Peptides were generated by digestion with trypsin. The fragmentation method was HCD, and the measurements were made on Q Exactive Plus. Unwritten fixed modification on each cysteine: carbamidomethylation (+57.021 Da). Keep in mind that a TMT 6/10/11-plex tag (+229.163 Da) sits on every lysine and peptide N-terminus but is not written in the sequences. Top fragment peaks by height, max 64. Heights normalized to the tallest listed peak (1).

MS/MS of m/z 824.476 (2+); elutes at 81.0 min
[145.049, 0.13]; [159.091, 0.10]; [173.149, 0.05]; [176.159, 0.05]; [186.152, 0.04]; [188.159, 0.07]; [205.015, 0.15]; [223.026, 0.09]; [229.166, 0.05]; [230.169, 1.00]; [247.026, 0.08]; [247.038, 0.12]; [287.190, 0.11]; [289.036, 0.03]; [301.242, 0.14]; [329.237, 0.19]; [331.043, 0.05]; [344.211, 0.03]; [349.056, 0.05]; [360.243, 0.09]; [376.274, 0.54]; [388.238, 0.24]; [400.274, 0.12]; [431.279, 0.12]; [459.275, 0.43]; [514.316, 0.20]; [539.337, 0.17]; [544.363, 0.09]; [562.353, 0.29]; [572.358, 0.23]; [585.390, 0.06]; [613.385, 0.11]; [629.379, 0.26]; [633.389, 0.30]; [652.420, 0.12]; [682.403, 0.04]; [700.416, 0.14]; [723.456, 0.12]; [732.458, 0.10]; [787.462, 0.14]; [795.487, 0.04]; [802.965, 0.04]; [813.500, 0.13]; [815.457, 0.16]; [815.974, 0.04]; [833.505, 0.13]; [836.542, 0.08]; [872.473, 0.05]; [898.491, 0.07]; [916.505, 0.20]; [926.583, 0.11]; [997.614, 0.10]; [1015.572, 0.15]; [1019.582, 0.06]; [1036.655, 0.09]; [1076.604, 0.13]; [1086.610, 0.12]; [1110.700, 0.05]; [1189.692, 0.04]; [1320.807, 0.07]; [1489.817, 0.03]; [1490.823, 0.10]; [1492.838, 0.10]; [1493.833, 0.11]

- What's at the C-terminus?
  K = lysine.

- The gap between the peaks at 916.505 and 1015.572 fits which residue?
  A residue mass of 99.068, that of valine (V), matches the observed gap of 99.067.

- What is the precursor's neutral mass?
  It comes to 1646.937 Da, via (m/z − 1.00728) × 2.

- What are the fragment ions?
  159.091 Imm-W, 230.169 cleaved tag, 287.190 b1+, 360.243 a2+, 376.274 y1+, 388.238 b2+, 431.279 a3+, 459.275 b3+, 544.363 a4+, 562.353 y2+, 572.358 b4+, 629.379 b5+, 633.389 y3+, 732.458 y4+, 787.462 a6+, 815.457 b6+, 815.974 p-NH3++, 833.505 y5+, 898.491 b7-H2O+, 916.505 b7+, 1015.572 b8+, 1019.582 y6+, 1076.604 y7+, 1086.610 b9+, 1189.692 y8+

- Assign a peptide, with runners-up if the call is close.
  #1 GTALGWTVAWK (99%)

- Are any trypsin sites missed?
  None present.

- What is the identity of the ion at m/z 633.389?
  The peak at m/z 633.389 is assigned to y3+, which represents the last 3 residues (AWK), charge 1+.

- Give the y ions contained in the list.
  y1, y2, y3, y4, y5, y6, y7 and y8.